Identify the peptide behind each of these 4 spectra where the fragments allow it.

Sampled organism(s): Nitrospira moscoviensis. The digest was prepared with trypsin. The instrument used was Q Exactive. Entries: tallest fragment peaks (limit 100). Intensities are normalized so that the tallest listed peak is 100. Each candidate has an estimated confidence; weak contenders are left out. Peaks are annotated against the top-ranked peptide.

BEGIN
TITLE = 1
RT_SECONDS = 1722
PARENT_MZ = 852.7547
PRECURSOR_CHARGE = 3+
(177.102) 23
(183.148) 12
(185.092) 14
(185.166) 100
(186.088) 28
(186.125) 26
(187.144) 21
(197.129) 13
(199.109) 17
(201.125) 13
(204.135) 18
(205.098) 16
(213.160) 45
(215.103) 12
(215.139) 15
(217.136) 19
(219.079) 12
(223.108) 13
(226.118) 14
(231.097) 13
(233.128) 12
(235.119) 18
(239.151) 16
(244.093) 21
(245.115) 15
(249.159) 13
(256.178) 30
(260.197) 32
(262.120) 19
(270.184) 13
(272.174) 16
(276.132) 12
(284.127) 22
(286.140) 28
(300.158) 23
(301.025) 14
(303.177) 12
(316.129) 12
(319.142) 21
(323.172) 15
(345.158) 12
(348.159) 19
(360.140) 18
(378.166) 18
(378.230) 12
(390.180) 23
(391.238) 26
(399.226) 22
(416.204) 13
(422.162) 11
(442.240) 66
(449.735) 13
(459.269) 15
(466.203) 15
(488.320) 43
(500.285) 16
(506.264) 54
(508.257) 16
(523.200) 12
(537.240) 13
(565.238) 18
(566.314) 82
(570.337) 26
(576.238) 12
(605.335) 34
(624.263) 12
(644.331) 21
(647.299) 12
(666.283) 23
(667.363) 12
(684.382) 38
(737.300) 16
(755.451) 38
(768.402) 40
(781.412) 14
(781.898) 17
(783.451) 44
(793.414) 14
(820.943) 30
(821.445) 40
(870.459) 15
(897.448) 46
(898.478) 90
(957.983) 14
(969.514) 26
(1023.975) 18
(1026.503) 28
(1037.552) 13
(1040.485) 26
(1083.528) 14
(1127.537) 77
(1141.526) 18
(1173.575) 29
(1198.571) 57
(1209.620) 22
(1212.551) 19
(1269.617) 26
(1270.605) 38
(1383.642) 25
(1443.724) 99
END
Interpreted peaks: {"898.478": "b8", "1127.537": "y9", "442.240": "b4", "1198.571": "y10", "506.264": "y4", "897.448": "y7", "783.451": "b7", "768.402": "y6", "1270.605": "b12-17", "755.451": "a7", "684.382": "b6", "605.335": "y5", "260.197": "y2", "256.178": "b2", "286.140": "VN[+0.9840]A internal", "969.514": "b9", "1269.617": "y11", "570.337": "b5", "391.238": "y3", "1383.642": "y12", "390.180": "AGFN internal", "319.142": "GFN internal", "244.093": "N[+0.9840]AG internal", "644.331": "b12^2", "360.140": "TEE internal", "378.166": "YVD internal", "239.151": "b2-17", "1083.528": "b20^2", "449.735": "b8^2", "667.363": "b6-17"}
Call: VRADKNVN[+0.9840]AGFNAATEEYVDMIK
Match probability: 0.99

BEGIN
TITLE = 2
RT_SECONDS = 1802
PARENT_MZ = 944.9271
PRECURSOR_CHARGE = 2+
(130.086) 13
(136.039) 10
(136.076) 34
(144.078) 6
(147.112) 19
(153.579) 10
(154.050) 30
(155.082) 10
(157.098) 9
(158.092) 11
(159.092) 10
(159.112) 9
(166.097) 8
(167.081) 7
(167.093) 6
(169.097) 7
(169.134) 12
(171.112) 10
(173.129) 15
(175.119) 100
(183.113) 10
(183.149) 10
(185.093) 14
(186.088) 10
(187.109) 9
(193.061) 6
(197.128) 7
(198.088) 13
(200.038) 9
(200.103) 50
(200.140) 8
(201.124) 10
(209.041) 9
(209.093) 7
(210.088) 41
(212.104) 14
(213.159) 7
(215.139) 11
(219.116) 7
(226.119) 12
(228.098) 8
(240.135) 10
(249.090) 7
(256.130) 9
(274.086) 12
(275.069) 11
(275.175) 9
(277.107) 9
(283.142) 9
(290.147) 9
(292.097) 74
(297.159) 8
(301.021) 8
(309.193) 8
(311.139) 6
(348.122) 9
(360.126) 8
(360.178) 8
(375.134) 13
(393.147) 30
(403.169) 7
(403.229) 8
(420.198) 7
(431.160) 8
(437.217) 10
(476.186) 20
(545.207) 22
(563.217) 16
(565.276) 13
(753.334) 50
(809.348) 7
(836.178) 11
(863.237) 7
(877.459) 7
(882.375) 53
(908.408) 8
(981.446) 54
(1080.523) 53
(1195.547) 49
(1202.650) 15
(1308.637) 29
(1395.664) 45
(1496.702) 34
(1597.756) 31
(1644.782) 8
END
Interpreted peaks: {"175.119": "y1", "292.097": "b2", "981.446": "y8", "882.375": "y7", "1080.523": "y9", "753.334": "y6", "1195.547": "y10", "1395.664": "y12", "1496.702": "y13", "1597.756": "y14", "393.147": "b3", "1308.637": "y11", "476.186": "b4-18", "563.217": "b5-18", "173.129": "SL-28 internal", "565.276": "y4", "375.134": "b3-18", "274.086": "b2-18", "158.092": "y1-17", "437.217": "y3", "201.124": "SL internal", "183.113": "SL-18 internal", "290.147": "y2", "228.098": "b2-64", "908.408": "b8", "809.348": "b7", "249.090": "M[+15.9949]T internal"}
Call: [+57.0215]-SM[+15.9949]TTSLDVVEGMQFDR
Match probability: 0.80

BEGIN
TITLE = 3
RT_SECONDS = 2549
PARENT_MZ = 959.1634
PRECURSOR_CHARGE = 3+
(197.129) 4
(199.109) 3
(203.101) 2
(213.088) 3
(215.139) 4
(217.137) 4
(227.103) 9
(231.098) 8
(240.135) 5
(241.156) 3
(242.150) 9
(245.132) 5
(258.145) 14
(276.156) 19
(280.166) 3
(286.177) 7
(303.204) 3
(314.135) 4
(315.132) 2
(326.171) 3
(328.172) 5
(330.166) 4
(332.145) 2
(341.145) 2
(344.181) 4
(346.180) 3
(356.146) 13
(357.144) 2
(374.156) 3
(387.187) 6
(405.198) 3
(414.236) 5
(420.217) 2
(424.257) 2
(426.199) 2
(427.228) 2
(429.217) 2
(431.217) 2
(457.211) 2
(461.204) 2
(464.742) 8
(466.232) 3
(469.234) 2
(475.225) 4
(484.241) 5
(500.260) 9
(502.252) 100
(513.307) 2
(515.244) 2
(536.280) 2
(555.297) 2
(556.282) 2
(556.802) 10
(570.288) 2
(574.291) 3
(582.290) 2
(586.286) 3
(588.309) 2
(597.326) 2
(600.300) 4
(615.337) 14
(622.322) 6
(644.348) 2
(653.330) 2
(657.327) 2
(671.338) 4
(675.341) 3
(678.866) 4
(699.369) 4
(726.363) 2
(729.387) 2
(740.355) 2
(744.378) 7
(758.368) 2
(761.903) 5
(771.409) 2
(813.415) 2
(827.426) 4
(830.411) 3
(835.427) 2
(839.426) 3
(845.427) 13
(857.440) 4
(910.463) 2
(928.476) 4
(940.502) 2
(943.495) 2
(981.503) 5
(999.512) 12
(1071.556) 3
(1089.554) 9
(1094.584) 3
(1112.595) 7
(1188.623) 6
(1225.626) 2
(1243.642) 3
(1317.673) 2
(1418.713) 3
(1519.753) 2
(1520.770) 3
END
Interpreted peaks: {"502.252": "y4", "276.156": "y2", "615.337": "y5", "258.145": "y2-18", "845.427": "y7", "356.146": "PEE internal", "999.512": "b11", "242.150": "LQ internal", "227.103": "PE internal", "1089.554": "y9", "231.098": "TE internal", "286.177": "b3", "1112.595": "b12", "744.378": "y6", "1188.623": "y10", "387.187": "y3-18", "484.241": "y4-18", "414.236": "b4", "245.132": "LM internal", "328.172": "MLT-18 internal", "981.503": "b11-18", "217.137": "LM-28 internal", "671.338": "b7", "344.181": "ITE internal", "475.225": "MITE internal", "857.440": "b9", "928.476": "b10", "314.135": "TTE-18 internal", "600.300": "b6", "197.129": "LT-18 internal", "215.139": "LT internal", "330.166": "TEV internal", "199.109": "PE-28 internal", "1243.642": "b13", "405.198": "y3", "1418.713": "y12", "1094.584": "b12-18", "213.088": "TE-18 internal", "326.171": "ITE-18 internal", "346.180": "MLT internal", "839.426": "b9-18", "758.368": "b8", "1519.753": "y13", "740.355": "b8-18", "332.145": "TTE internal", "203.101": "y3^2", "315.132": "QN[+0.9840]A internal", "431.217": "TTEV internal", "582.290": "b6-18", "1317.673": "y11", "910.463": "b10-18", "726.363": "y6-18", "940.502": "y8-18", "1225.626": "b13-18", "653.330": "b7-18", "597.326": "y5-18"}
Call: TALQN[+0.9840]AASVAALMLTTEVMITEIPEEK
Match probability: 0.95

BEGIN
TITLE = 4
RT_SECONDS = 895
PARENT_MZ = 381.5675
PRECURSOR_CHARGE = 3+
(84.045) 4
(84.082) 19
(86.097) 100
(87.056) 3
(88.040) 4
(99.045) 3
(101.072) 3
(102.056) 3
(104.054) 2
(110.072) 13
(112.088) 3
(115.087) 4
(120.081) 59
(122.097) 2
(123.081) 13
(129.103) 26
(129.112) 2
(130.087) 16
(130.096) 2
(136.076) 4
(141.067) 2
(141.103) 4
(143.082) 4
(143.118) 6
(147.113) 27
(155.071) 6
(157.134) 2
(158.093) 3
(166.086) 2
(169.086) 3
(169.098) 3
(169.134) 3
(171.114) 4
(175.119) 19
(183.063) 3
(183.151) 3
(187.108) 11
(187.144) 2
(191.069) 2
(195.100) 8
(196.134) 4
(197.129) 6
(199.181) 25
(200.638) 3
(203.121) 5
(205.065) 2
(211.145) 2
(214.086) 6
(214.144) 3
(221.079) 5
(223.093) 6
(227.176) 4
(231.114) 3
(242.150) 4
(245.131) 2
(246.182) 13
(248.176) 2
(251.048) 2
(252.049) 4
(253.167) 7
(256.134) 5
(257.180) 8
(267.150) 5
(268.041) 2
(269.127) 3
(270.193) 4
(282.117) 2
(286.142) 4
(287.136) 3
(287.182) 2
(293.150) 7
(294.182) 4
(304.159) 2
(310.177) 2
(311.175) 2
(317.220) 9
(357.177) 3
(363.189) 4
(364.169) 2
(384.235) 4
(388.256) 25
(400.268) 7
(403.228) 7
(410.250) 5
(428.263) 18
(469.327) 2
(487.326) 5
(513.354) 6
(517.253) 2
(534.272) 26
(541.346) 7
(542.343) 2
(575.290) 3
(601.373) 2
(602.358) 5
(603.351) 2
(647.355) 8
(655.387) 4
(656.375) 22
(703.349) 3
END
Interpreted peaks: {"86.097": "imm. L/I", "147.113": "y1", "129.103": "y1-18", "388.256": "y4", "656.375": "b6", "84.082": "imm. K-17", "428.263": "b4", "130.087": "y1-17", "246.182": "y2", "317.220": "y3", "400.268": "a4", "541.346": "b5", "253.167": "b2-17", "513.354": "a5", "602.358": "y6", "487.326": "y5", "410.250": "b4-18", "286.142": "N[+0.9840]VA internal", "270.193": "b2", "242.150": "VAA internal", "357.177": "N[+0.9840]VAA internal", "112.088": "imm. R-17"}
Call: LRGTLN[+0.9840]VAAVK
Match probability: 0.99